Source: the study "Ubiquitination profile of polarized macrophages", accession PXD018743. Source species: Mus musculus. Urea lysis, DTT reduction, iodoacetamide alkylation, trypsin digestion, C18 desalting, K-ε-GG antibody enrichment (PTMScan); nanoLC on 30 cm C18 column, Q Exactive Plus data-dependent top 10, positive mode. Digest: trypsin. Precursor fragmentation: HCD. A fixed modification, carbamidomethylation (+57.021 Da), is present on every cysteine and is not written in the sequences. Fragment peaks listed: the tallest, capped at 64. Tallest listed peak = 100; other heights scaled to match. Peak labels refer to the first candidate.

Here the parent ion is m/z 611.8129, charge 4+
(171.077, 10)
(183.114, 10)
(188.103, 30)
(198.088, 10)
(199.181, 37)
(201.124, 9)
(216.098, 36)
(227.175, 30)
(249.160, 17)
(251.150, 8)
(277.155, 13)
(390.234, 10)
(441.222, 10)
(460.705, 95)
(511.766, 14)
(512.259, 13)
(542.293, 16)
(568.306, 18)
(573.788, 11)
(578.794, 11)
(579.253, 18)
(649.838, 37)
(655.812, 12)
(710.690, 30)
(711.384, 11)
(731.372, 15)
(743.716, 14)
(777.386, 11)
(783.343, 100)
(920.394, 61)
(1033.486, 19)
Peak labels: 579.253 y5 | 783.343 y7 +GF | 920.394 y8 +H | 460.705 y8++ | 1033.486 y9 +I | 573.788 y10++ +I | 710.690 y17+++ | 743.716 y18+++ +V | 216.098 b2 +NT | 511.766 b8++ | 568.306 b9++ +L | 649.838 b10++ +Y | 198.088 b2-H2O | 188.103 a2 | 183.114 int. TV-H2O | 199.181 int. LL-CO | 201.124 int. TV | 227.175 int. LL | 249.160 int. LY-CO | 251.150 int. IH | 277.155 int. LY
Sequences that fit: {"NTVHRDWLLYIIHGFCGQSK": 0.99}
PTMs: only the fixed ones
Explained intensity: 84%
Bonds covered: 9 of 19
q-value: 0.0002
Precursor neutral mass: 2443.222 Da